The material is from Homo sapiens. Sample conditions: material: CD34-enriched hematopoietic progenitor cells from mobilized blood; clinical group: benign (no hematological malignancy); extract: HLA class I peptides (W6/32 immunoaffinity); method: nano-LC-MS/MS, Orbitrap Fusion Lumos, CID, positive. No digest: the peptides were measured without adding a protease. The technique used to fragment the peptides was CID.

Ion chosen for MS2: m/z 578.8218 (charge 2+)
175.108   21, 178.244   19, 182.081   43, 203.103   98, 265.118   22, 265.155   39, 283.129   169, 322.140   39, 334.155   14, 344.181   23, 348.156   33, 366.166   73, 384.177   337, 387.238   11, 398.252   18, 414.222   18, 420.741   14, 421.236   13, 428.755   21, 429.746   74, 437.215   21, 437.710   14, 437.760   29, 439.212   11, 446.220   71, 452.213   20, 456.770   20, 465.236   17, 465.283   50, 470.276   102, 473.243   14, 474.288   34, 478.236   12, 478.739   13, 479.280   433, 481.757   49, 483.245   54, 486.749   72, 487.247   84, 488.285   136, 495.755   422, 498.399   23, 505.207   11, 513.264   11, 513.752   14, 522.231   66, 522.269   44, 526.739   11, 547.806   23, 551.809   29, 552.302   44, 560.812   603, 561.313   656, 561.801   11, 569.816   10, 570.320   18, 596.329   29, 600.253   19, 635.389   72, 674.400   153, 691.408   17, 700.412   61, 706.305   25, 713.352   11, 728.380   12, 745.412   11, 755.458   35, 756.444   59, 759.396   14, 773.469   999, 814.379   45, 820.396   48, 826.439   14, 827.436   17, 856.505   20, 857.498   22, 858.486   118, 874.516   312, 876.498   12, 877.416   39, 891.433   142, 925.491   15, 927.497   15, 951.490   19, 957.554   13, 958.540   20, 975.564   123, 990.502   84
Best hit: QRIYLVTTY
Conf.: 99%
Runners-up: -
Intensity explained: 56%; Bonds covered: 6 of 8; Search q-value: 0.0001; Protein's organism: Homo sapiens; Precursor neutral mass: 1155.629 Da; Order taken from the database: Q1-I3
Ion assignments: 175.108 [internal TT-CO], 182.081 [y1], 203.103 [internal TT], 265.118 [y2-H2O], 283.129 [y2], 366.166 [y3-H2O], 384.177 [y3], 387.238 [b6++], 398.252 [b3], 428.755 [b7-H2O++], 437.760 [b7++], 465.236 [y4-H2O], 479.280 [b8-H2O++], 483.245 [y4], 488.285 [b8++], 561.313 [b4], 569.816 [p-H2O++], 596.329 [y5], 674.400 [b5], 755.458 [b6-H2O], 756.444 [b6-NH3], 759.396 [y6], 773.469 [b6], 856.505 [b7-H2O], 874.516 [b7], 957.554 [b8-H2O], 958.540 [b8-NH3], 975.564 [b8]
Likely co-fragmented peptide: SRYDGQIAVF, 2+, precursor 578.29. Ions: 265.155 [y2], 522.231 [b4], 820.396 [b7], 891.433 [b8], 990.502 [b9]